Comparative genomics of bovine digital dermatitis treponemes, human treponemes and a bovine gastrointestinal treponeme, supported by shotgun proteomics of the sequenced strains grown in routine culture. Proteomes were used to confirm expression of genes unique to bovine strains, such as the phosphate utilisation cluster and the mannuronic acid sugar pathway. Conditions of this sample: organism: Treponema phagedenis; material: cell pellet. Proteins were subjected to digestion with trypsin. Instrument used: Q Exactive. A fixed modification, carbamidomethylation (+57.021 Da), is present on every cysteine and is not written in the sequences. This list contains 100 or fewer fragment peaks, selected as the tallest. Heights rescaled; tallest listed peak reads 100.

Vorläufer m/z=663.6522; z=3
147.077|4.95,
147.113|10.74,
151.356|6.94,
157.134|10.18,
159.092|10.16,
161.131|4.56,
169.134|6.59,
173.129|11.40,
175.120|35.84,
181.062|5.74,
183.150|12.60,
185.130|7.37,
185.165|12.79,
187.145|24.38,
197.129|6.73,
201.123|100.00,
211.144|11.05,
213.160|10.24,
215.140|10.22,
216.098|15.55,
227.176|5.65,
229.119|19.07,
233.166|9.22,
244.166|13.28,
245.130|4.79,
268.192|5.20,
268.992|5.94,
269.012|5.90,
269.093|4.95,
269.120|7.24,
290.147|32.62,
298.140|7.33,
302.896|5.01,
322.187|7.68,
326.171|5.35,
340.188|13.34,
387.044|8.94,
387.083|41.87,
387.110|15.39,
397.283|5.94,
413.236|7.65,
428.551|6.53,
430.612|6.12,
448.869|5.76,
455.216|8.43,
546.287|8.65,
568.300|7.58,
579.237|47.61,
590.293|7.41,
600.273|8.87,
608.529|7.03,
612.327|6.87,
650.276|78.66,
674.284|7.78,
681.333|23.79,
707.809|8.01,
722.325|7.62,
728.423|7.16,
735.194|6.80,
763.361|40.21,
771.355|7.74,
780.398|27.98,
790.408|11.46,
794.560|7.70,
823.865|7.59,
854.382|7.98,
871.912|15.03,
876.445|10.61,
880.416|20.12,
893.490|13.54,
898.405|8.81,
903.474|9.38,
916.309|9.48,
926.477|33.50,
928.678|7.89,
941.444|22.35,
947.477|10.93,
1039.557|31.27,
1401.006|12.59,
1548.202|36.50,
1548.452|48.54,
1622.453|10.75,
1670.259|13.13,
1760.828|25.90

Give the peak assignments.
159.092 is Imm-W; 175.120 is y1; 216.098 is b2; 290.147 is y2; 340.188 is internal-PIE; 579.237 is y5; 650.276 is y6; 763.361 is y7; 876.445 is y8; 947.477 is y9

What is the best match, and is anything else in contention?
SQPIEWWDALLASSDDR
Conf.: 99%

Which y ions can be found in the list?
y1, y2, y5, y6, y7, y8 and y9.

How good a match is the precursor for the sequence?
The calculated value is m/z 663.6498, and the resulting error is +3.6 ppm.